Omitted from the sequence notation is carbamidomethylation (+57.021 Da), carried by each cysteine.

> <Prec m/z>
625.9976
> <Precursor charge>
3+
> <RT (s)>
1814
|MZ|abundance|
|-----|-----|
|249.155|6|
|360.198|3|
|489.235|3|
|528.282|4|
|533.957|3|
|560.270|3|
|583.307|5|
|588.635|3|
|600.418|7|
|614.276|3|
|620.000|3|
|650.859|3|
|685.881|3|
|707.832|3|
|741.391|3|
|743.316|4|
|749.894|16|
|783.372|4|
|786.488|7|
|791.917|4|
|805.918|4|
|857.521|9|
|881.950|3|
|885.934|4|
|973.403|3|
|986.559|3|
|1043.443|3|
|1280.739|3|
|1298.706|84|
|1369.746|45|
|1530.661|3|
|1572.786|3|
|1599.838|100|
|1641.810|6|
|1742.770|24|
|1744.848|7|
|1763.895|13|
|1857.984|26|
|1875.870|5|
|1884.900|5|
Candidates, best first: {"IYTEAPSQEAADKLALR": "99%"}
PTMs: none | Theoretical neutral mass: 1874.9738 Da | Precursor mass error: -1.5 ppm | Matched intensity: 68% | Cleavages seen: 9 of 16 | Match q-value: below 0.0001 | Species: Flavobacterium johnsoniae
Explained peaks:
600.42 → y5
786.49 → y7
857.52 → y8
986.56 → y9
1298.71 → y12
1369.75 → y13
749.89 → y14++
1599.84 → y15
881.95 → y16++
741.39 → y14-NH3++
791.92 → y15-NH3++
360.20 → b3-H2O
489.24 → b4-H2O
560.27 → b5-H2O
249.16 → a2
620.00 → precursor-H2O+++

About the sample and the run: The sample was sourced from Flavobacterium johnsoniae. Protease for the digest: trypsin. Which instrument? timsTOF Pro.